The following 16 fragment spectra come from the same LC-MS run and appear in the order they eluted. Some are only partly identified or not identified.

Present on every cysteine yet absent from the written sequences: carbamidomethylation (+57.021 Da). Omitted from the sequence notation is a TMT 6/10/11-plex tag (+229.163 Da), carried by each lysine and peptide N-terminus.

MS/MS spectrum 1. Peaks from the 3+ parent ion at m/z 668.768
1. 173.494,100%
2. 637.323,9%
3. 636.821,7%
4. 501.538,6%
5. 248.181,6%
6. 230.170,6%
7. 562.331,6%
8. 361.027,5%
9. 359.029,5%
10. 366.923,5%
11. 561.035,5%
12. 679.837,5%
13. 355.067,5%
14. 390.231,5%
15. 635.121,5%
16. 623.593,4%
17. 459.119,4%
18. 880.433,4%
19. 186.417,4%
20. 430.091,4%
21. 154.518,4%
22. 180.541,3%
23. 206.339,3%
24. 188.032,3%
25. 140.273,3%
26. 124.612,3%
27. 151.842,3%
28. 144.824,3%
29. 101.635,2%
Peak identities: none made
Interpretation: unknown

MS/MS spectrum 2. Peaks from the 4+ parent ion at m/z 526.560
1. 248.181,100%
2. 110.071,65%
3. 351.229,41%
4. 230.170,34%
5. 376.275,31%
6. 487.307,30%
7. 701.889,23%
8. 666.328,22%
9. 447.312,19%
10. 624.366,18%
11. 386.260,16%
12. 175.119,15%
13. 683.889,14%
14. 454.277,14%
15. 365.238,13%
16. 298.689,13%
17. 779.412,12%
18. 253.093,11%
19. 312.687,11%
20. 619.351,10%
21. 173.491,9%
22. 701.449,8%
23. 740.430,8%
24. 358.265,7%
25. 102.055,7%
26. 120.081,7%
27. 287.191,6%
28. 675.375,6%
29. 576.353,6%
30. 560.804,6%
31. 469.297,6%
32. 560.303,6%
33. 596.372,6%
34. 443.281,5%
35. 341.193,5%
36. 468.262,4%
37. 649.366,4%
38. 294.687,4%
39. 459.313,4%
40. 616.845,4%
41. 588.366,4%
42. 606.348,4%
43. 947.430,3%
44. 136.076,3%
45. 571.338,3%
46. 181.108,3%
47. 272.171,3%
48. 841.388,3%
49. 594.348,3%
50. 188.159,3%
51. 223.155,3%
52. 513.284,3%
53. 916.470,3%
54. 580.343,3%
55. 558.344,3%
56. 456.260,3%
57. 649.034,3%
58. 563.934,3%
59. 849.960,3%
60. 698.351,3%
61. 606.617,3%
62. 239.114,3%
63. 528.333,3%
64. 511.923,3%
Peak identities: none made
Interpretation: no peptide assigned

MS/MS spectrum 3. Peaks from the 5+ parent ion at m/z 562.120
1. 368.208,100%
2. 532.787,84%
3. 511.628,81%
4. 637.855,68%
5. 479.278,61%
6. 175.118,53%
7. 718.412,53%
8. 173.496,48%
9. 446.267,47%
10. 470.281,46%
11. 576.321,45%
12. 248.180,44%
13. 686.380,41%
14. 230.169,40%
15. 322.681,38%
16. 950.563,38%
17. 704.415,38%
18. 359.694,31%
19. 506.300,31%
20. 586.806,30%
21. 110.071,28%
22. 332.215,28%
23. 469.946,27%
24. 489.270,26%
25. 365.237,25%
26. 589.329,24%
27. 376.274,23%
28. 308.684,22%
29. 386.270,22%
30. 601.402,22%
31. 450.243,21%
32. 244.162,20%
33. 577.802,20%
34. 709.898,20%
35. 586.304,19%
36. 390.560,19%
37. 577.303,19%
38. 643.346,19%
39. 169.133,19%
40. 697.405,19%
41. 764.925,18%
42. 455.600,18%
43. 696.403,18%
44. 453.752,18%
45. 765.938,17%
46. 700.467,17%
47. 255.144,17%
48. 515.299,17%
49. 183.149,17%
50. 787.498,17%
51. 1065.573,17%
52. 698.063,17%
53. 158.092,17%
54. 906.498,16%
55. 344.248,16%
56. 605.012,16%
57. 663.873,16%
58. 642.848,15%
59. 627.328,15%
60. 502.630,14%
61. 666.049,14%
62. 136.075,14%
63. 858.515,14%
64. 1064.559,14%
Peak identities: none made
Interpretation: no confident match

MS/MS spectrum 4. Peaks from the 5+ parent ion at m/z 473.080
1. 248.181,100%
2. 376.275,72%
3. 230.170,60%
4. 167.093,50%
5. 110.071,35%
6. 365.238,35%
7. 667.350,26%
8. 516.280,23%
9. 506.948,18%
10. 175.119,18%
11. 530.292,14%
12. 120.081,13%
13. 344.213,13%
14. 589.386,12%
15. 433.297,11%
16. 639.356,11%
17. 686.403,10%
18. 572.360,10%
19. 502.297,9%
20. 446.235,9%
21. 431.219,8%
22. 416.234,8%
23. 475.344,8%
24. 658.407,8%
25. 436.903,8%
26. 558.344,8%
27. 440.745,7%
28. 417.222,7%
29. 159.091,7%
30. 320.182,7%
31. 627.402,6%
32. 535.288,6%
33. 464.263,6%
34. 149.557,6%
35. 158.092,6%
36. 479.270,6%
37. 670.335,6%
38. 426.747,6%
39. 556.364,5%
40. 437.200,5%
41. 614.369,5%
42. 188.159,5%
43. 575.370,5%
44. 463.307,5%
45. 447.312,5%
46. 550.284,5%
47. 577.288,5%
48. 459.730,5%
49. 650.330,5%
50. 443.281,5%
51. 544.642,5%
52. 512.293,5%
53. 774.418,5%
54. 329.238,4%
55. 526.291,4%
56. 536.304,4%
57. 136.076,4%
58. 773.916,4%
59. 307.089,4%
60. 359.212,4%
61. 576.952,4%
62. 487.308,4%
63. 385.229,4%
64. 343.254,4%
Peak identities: none made
Interpretation: unassigned

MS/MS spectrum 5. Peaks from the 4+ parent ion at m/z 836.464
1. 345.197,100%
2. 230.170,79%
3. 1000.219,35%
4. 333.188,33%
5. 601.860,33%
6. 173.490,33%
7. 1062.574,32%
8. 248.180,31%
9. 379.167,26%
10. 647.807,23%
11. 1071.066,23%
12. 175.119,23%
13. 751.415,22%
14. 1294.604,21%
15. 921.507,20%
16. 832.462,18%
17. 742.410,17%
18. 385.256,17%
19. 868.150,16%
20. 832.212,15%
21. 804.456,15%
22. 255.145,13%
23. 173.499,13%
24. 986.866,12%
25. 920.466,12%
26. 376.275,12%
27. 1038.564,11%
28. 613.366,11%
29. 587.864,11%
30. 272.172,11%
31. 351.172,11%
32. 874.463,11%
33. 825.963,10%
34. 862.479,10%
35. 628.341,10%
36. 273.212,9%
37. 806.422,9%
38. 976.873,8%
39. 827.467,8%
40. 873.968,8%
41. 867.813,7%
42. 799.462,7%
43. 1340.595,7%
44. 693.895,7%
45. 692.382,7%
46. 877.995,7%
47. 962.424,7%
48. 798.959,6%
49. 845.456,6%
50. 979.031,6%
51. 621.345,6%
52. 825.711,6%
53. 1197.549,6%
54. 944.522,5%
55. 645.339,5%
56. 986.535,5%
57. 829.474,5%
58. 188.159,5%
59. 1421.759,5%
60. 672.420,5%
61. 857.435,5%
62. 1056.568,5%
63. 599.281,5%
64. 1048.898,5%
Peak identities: none made
Interpretation: none found

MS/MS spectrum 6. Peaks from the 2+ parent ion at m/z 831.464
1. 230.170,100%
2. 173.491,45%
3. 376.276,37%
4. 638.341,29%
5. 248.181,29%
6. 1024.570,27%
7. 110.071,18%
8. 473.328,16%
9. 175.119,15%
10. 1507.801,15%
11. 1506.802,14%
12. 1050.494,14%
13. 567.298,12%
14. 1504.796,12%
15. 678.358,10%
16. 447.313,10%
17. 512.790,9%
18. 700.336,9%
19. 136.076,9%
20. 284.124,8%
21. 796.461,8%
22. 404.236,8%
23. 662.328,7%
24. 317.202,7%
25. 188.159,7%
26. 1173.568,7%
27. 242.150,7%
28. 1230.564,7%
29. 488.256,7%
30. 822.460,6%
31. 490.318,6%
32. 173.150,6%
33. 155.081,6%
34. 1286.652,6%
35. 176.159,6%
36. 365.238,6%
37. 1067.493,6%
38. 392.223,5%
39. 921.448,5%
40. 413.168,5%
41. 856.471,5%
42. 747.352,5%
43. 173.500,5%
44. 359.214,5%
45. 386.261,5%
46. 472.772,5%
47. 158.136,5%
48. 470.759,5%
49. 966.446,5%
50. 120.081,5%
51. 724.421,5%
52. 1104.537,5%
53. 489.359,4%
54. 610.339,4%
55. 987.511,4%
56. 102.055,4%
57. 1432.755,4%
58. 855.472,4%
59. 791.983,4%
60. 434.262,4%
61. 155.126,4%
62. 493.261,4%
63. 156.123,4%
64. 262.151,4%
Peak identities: none made
Interpretation: no peptide assigned
A peptide near this m/z would explain some peaks: SSYAPGEEIVYTCQPGYVSR [z=3] - 175.119 -> y1; 262.151 -> y2; 404.236 -> b2; 567.298 -> b3; 678.358 -> y6; 921.448 -> b7; 966.446 -> y8; 1050.494 -> b8; 1067.493 -> y9; 1230.564 -> y10

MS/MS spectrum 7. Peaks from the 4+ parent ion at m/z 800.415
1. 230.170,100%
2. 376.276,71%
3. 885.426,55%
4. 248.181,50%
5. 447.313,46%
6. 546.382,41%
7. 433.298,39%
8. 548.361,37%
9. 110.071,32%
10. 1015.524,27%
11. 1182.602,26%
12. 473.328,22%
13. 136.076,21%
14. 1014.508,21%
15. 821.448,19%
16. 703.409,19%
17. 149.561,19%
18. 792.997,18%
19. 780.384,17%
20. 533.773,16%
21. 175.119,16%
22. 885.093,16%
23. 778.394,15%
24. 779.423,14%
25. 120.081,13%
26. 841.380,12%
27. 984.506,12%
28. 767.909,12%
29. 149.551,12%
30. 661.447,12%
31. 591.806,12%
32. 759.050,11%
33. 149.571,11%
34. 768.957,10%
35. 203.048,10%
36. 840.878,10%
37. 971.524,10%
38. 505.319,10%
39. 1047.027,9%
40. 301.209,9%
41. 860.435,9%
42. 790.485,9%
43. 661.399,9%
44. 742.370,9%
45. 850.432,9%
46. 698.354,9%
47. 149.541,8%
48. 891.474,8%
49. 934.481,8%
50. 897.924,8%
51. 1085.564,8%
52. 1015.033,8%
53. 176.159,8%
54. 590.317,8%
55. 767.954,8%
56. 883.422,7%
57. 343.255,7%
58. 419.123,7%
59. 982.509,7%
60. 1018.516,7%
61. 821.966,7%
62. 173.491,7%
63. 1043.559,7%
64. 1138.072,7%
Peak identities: none made
Interpretation: unassigned

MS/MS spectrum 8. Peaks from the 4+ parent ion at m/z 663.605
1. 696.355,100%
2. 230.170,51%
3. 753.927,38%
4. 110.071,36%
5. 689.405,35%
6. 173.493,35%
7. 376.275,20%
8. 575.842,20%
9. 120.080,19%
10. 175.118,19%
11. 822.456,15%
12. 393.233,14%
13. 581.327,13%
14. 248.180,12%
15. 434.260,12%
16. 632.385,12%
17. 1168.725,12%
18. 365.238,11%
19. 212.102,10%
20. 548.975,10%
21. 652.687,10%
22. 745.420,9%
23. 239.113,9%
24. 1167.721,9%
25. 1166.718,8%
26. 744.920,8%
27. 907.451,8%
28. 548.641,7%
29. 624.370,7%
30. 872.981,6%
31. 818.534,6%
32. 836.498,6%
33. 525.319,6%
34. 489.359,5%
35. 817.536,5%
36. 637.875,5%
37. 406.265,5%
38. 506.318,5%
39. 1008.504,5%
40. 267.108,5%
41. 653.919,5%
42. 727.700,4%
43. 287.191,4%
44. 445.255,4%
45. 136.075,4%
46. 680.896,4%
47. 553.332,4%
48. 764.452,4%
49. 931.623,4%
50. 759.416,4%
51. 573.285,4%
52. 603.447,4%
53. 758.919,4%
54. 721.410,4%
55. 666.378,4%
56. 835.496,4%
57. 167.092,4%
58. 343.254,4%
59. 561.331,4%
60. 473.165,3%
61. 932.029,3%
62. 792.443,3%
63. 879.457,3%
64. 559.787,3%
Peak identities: none made
Interpretation: unknown

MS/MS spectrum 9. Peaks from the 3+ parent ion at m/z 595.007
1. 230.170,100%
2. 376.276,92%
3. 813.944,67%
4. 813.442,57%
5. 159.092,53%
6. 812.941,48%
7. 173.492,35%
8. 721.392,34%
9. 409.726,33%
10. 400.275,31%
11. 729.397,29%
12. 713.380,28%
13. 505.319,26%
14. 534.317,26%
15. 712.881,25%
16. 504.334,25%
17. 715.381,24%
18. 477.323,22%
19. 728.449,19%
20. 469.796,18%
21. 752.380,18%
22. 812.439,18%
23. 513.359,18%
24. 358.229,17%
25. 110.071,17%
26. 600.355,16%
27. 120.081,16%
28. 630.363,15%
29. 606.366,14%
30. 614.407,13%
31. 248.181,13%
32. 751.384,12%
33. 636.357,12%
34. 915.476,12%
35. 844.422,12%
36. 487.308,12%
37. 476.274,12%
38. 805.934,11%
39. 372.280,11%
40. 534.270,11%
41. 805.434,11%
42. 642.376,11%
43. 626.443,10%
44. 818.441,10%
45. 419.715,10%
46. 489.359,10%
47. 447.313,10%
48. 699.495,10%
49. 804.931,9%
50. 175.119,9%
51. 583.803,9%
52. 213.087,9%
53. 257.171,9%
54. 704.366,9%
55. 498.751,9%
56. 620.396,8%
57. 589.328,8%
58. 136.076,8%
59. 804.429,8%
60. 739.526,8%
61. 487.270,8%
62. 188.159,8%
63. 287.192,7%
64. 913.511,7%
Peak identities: 376.276 -> y1; 257.171 -> y2^2; 642.376 -> y3; 487.270 -> b2; 600.355 -> b3; 729.397 -> b4; 915.476 -> b5; 589.328 -> prec-NH3^3; 110.071 -> imm(H); 159.092 -> imm(W); 230.170 -> intact tag
Interpretation: EQIEWLIEHK (fair)

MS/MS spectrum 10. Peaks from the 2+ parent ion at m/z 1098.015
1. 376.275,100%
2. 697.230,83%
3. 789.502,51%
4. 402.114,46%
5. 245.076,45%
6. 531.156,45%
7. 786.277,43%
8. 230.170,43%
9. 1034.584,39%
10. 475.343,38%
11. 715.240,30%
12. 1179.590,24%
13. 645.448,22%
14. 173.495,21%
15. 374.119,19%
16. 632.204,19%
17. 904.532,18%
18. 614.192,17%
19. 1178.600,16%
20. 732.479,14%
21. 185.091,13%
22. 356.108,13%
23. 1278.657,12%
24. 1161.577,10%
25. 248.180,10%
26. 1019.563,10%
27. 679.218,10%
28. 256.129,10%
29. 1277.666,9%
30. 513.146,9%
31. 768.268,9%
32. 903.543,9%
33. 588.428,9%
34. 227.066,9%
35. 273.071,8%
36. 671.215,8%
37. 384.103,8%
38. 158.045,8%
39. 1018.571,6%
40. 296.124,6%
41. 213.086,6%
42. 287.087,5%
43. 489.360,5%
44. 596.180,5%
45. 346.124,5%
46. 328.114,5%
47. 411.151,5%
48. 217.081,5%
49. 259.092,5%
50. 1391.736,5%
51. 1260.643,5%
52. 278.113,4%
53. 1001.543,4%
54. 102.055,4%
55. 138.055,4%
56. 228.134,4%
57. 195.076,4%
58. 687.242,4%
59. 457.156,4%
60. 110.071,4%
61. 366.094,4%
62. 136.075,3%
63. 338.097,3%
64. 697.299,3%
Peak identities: none made
Interpretation: none found

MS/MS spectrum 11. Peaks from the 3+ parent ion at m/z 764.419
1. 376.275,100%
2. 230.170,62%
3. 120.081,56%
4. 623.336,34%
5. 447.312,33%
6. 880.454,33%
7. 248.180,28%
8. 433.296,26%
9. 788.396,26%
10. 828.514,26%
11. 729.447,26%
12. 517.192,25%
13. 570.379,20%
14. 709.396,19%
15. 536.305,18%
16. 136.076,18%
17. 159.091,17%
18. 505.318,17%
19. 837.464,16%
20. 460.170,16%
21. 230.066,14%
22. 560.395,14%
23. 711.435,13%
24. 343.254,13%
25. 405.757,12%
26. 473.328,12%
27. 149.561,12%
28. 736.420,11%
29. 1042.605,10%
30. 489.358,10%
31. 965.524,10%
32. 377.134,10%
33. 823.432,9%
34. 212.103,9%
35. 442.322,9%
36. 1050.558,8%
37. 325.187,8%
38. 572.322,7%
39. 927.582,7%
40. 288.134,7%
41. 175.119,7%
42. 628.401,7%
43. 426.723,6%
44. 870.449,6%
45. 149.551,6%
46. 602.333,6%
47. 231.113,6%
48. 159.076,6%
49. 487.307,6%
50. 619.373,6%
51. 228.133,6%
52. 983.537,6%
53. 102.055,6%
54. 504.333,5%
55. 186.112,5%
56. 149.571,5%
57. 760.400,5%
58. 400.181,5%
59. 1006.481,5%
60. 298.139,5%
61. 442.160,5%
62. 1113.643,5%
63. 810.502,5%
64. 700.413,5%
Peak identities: none made
Interpretation: unidentified
A peptide near this m/z would explain some peaks: LVWTVVDANVQTLSCK [z=3] - 376.275 -> y1; 442.322 -> b2; 536.305 -> y2; 623.336 -> y3; 628.401 -> b3; 729.447 -> b4; 736.420 -> y4; 828.514 -> b5; 927.582 -> b6; 965.524 -> y6; 1113.643 -> b8

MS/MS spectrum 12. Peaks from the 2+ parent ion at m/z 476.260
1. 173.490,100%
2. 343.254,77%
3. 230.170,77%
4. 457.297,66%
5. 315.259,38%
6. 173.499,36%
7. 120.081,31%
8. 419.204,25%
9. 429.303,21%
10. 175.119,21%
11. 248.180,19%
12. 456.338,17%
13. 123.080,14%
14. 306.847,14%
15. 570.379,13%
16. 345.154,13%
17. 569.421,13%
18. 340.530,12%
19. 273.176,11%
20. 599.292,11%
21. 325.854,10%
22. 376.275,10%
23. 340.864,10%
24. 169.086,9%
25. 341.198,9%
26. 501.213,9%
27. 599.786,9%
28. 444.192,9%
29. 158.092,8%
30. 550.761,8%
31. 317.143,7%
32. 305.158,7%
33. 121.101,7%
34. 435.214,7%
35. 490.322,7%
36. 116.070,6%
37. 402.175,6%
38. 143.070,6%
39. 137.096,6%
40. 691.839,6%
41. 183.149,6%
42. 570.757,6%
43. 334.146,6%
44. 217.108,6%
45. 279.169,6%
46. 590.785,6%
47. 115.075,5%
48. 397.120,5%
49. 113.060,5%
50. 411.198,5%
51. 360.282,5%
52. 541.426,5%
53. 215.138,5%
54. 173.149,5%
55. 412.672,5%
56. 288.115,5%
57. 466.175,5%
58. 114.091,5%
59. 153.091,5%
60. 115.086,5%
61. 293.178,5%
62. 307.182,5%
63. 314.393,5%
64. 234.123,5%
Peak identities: none made
Interpretation: none found

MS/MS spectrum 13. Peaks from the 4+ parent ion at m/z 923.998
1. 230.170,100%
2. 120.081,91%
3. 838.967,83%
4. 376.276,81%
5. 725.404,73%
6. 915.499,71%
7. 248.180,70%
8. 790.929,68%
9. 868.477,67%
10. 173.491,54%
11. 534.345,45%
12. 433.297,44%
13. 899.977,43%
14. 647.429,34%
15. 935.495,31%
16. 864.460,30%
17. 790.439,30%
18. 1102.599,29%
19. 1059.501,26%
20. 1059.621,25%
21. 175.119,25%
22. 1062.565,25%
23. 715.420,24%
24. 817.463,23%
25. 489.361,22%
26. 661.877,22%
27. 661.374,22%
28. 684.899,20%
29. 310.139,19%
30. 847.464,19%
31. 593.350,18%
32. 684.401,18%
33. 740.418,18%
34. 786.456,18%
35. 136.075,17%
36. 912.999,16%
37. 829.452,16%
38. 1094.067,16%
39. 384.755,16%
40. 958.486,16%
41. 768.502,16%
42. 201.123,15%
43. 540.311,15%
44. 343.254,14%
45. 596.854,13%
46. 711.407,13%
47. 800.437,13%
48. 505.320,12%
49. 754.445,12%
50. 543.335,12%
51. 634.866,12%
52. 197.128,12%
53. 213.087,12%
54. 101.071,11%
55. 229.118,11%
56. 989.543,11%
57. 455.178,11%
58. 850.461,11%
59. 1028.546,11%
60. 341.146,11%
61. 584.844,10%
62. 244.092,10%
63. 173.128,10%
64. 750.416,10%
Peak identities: 376.276 -> y1; 433.297 -> y2; 534.345 -> y3; 647.429 -> y4; 593.350 -> b3; 740.418 -> b4; 868.477 -> b5; 850.461 -> b5-H2O; 101.071 -> imm(Q); 120.081 -> imm(F); 136.075 -> imm(Y); 230.170 -> intact tag
Interpretation: SIYFQPPSFYVSAQDLPHIENGGVAVLTGK (good)
Another precursor seems to contribute: IVSGEAEFVEVTPENLQDFVGKPVFTVER [z=4] - 175.119 -> y1; 715.420 -> b5; 750.416 -> y6; 786.456 -> b6; 847.464 -> y7; 915.499 -> b7; 1062.565 -> b8

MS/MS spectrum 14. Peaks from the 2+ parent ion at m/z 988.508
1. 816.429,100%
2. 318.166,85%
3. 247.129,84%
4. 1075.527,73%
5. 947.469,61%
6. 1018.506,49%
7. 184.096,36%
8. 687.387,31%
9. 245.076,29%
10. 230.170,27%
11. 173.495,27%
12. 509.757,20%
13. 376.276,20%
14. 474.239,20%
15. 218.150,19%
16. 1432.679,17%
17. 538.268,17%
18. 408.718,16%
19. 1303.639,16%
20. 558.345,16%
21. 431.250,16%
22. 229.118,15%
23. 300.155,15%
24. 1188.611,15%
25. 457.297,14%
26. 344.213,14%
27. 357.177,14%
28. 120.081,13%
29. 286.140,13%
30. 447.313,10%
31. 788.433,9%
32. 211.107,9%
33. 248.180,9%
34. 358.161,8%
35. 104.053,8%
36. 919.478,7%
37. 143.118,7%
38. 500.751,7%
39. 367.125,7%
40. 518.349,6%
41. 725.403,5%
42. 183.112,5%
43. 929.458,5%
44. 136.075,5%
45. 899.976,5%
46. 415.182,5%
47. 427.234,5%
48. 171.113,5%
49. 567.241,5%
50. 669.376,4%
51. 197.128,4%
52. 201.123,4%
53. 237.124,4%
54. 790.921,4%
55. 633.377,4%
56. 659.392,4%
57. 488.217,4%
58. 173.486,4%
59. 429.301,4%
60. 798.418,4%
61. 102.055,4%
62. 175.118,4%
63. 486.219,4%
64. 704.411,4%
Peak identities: none made
Interpretation: unknown

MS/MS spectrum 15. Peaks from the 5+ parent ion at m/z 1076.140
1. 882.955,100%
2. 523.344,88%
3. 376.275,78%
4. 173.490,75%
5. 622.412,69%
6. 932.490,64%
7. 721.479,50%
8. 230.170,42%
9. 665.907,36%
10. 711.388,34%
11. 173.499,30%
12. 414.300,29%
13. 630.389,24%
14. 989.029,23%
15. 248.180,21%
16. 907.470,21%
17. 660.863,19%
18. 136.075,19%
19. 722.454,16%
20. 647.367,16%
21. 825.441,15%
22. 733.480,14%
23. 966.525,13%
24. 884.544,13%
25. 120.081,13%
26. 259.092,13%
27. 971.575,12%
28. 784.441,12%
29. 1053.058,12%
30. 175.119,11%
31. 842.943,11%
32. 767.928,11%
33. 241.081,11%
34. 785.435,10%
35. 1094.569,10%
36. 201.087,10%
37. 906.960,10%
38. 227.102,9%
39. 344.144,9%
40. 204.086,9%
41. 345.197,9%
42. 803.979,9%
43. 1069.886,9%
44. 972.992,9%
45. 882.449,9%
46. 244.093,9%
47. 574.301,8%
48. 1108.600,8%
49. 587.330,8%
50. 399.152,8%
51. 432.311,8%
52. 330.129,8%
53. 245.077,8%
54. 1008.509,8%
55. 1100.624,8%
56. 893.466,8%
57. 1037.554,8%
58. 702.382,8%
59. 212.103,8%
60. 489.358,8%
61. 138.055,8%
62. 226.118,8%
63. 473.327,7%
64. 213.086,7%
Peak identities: none made
Interpretation: no confident match

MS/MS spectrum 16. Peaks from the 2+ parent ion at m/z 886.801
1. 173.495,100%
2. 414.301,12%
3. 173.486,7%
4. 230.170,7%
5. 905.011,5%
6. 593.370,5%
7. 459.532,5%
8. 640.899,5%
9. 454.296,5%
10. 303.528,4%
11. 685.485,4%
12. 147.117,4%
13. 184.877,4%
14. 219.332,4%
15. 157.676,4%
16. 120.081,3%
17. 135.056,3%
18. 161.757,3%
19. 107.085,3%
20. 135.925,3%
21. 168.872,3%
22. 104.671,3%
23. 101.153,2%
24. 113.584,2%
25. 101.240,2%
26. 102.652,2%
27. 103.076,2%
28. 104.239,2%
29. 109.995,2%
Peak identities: none made
Interpretation: no confident match

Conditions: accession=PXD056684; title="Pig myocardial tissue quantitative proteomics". The specimen is from Sus scrofa domesticus. Recorded for this sample: strain: Large White; material: myocardial tissue. Protease for the digest: trypsin. Run on Orbitrap Fusion, fragmented with HCD.